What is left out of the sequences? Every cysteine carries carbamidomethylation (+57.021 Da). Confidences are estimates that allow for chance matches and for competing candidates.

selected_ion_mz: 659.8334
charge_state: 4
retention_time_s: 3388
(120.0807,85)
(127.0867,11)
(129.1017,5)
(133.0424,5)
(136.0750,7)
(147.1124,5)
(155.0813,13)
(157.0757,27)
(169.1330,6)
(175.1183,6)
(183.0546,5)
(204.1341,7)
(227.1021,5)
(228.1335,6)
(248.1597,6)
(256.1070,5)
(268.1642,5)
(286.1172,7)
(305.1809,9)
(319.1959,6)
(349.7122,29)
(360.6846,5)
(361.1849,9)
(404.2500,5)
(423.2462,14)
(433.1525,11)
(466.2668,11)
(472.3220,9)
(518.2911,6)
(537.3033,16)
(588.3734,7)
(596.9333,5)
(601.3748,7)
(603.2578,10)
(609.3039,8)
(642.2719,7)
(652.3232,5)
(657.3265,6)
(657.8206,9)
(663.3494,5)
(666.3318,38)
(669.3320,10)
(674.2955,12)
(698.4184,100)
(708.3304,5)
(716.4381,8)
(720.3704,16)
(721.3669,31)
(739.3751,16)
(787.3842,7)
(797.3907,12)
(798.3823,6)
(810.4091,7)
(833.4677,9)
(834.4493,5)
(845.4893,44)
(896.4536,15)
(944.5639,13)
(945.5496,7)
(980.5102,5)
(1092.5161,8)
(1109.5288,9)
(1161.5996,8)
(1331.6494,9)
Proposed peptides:
1) GPLENLLDHLDNPVANNAW[Oxidation]AFATK: 90%
Molecular formula: C118H178N32O37; Organism: Arabidopsis thaliana; Stretches of unproven order: G1-P2, E4-D11, P13-V14, A15-N17
Peak identities: 120.08 is F immonium, 127.09 is a2, 129.10 is y1-H2O, 147.11 is y1, 155.08 is b2, 248.16 is y2, 268.16 is b3, 319.20 is y3, 361.18 is y6-H2O^2, 466.27 is y4, 537.30 is y5, 609.30 is b11^2, 657.33 is b12-H2O^2, 657.82 is b12-NH3^2, 666.33 is b12^2, 721.37 is y6-H2O, 739.38 is y6, 810.41 is y7, 1092.52 is y10-NH3, 1109.53 is y10, 1331.65 is b12

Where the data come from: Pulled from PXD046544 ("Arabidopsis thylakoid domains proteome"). The sample was sourced from Arabidopsis thaliana. Conditions of this sample: strain: Col-0; genotype: wild type; material: thylakoid grana fraction. The proteins underwent trypsin digestion. Instrument = Q Exactive; fragmentation = HCD.